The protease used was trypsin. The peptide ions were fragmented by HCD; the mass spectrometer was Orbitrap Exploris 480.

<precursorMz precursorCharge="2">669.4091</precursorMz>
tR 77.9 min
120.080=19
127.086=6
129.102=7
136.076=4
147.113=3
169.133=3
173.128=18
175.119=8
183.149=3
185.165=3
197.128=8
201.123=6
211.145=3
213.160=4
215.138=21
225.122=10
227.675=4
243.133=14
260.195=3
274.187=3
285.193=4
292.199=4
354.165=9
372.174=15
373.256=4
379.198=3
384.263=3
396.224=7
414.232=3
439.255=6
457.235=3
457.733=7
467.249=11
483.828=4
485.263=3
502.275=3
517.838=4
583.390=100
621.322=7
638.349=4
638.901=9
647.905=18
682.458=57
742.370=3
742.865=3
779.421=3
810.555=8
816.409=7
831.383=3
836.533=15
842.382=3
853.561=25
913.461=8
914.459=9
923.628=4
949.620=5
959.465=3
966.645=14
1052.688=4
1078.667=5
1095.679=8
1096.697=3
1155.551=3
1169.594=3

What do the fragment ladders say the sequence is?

Neutral mass 1336.804 Da (precursor m/z 669.4091, 2+).

y ions read from the C-terminal end; the starting point is water plus a proton (19.018):
y1 175.119: +156.101 = R
y2 274.187: +99.068 = V
y3 373.256: +99.069 = V
y5 583.390: +210.134 = a gap that could be L/I + P
y6 682.458: +99.068 = V
y7 853.561: +171.103 = K(+43.01)
y8 966.645: +113.084 = L/I
y9 1095.679: +129.034 = E
Spacing between the final y ion and MH+: 242.13 = a gap that could be E + L/I, or K + N

b ions: N-terminus first, starting mass one proton (1.007):
b2 243.133: +242.126 = a gap that could be E + L/I, or K + N
b3 372.174: +129.041 = E
b4 485.263: +113.089 = L/I

Combined: (242.126 Da)ELK[Carbamyl]V(210.134 Da)VVR. These steps give only the mass of each gap. L = Leu or Ile.

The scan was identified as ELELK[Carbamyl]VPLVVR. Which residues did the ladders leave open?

Gap 242.126 -> EL (242.127)
Gap 210.134 -> PL (210.137)
The peptide's calculated mass is 1336.808 Da.

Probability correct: 90%
Fragment assignments: 175.119: y(1), 274.187: y(2), 373.256: y(3), 583.390: y(5), 292.199: y(5)++, 682.458: y(6), 853.561: y(7), 966.645: y(8), 483.828: y(8)++, 1095.679: y(9), 243.133: b(2), 372.174: b(3), 485.263: b(4), 836.533: y(7)-NH3, 949.620: y(8)-NH3, 1078.667: y(9)-NH3, 225.122: b(2)-H2O, 354.165: b(3)-H2O, 467.249: b(4)-H2O, 638.349: b(5)-H2O, 215.138: a(2), 169.133: int. VP-CO, 183.149: int. PL-CO, 185.165: int. LV-CO, 197.128: int. VP, 211.145: int. PL, 213.160: int. LV, 285.193: int. LK[Carbamyl], 396.224: int. ELK[Carbamyl]-H2O, 414.232: int. ELK[Carbamyl]